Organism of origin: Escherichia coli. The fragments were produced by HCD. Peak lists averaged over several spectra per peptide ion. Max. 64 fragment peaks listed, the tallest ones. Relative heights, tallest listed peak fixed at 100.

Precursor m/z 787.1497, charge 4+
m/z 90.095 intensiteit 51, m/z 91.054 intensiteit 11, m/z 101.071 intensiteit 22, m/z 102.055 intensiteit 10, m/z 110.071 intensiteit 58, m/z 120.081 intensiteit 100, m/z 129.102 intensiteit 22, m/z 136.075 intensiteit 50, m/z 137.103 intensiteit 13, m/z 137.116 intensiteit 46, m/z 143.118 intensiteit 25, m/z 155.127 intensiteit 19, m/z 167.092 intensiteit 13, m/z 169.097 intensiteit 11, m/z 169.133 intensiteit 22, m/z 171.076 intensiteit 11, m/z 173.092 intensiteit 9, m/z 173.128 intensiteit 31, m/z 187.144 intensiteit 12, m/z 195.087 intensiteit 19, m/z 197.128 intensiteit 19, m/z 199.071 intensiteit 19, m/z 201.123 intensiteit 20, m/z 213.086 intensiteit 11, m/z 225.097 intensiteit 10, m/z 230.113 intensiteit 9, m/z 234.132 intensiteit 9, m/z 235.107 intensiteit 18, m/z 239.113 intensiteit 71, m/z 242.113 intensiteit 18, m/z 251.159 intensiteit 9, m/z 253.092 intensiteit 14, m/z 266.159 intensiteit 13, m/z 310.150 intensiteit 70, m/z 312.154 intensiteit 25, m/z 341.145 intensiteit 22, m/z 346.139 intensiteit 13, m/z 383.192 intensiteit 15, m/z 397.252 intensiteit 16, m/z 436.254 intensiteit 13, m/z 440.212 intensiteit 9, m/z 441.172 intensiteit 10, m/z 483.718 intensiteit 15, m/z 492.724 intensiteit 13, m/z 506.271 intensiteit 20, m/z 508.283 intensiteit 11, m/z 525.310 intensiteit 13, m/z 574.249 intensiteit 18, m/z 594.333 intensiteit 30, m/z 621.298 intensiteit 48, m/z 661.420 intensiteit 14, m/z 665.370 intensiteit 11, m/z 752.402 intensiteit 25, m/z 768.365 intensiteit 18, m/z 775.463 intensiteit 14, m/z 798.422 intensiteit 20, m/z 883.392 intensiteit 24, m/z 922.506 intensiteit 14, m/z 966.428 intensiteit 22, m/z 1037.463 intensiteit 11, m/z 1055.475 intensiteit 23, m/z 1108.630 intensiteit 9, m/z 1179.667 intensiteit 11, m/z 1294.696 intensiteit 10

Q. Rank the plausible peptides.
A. THAPVDFDTAVASTITSHDAGYINK[Label:13C(6)15N(2)]QLEK[Label:13C(6)15N(2)] [99%]

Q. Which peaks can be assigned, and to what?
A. 155.127 is y1 | 397.252 is y3 | 525.310 is y4 | 661.420 is y5 | 775.463 is y6 | 1108.630 is y9 | 1179.667 is y10 | 1294.696 is y11 | 239.113 is b2 | 310.150 is b3 | 506.271 is b5 | 621.298 is b6 | 768.365 is b7 | 883.392 is b8 | 492.724 is b9(2+) | 1055.475 is b10 | 137.116 is y1-18 | 266.159 is y2-18 | 508.283 is y4-17 | 966.428 is b9-18 | 483.718 is b9-18(2+) | 1037.463 is b10-18 | 169.097 is int. AP | 169.133 is int. PV-28 | 173.092 is int. TA | 197.128 is int. PV | 225.097 is int. SH | 251.159 is int. NK[Label:13C(6)15N(2)] | 253.092 is int. HD | 312.154 is int. PVD | 383.192 is int. APVD | 441.172 is int. TSHD | 574.249 is int. PVDFD | 101.071 is Imm-Q | 102.055 is Imm-E | 110.071 is Imm-H | 120.081 is Imm-F | 136.075 is Imm-Y